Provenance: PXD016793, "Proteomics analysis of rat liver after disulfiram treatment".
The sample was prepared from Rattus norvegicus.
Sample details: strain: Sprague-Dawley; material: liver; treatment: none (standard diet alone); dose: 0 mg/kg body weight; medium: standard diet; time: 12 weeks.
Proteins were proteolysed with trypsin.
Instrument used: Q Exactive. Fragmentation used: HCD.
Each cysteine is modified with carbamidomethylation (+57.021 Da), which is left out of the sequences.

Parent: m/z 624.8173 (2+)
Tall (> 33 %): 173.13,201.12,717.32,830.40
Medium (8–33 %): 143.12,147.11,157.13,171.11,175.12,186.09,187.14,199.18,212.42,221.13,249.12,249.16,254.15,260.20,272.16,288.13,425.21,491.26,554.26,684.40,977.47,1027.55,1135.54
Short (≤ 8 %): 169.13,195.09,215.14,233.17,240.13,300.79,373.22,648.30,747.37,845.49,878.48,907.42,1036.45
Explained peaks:
ion	m/z
y1	175.12
y3	425.21
y4	554.26
y5	717.32
y6	830.40
y7	977.47
y9	1135.54
b2	171.11
b3	272.16
b3-H2O	254.15
a2	143.12
Proposed peptide: LGTFLYEYSR
Estimated confidence: firm
Molecular formula: C59H85N13O17 | Explained intensity: 38% | Backbone bonds with an ion: 8 of 9 | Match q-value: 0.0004 | From protein: Albumin (Alb, P02770) | Location: 351-360 | Species: Rattus norvegicus | Neutral mass: 1247.620 Da | Specificity: one end was not made by the enzyme | Order not shown by the fragments: Y8-S9